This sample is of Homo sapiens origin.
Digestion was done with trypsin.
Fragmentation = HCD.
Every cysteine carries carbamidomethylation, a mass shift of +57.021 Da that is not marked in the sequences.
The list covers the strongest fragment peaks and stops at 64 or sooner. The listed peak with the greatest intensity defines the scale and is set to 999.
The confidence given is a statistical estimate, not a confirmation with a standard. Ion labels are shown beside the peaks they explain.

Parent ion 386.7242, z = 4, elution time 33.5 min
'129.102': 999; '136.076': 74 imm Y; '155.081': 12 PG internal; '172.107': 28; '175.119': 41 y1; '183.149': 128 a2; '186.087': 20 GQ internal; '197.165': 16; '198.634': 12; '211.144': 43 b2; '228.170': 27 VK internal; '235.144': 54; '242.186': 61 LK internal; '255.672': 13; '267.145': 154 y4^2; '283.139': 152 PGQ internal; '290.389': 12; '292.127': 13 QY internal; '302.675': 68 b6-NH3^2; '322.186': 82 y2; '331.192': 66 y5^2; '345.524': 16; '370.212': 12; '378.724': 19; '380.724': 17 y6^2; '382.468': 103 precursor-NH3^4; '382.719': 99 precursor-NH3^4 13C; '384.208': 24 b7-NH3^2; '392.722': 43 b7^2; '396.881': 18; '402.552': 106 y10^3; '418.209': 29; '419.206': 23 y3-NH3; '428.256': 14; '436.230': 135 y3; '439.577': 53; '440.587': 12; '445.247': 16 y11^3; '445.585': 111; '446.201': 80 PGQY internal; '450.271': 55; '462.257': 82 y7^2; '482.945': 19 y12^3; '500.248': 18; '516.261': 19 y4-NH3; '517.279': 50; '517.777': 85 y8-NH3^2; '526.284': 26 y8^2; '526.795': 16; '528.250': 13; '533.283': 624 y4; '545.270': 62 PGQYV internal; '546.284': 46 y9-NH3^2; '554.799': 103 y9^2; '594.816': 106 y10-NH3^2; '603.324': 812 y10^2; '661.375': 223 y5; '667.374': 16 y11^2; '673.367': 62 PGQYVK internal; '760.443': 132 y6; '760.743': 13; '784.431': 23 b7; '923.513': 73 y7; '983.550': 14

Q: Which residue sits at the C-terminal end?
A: R, that is, arginine.

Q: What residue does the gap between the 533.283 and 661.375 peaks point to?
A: They sit 128.092 apart, and that matches lysine (K) (residue mass 128.095).

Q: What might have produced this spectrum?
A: PLKPGQYVKPNFR (very high, 99%)

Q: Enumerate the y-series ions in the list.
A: y1, y2, y3, y4, y5, y6, y7, y8, y9, y10, y11 and y12.

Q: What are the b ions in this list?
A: b2 and b7.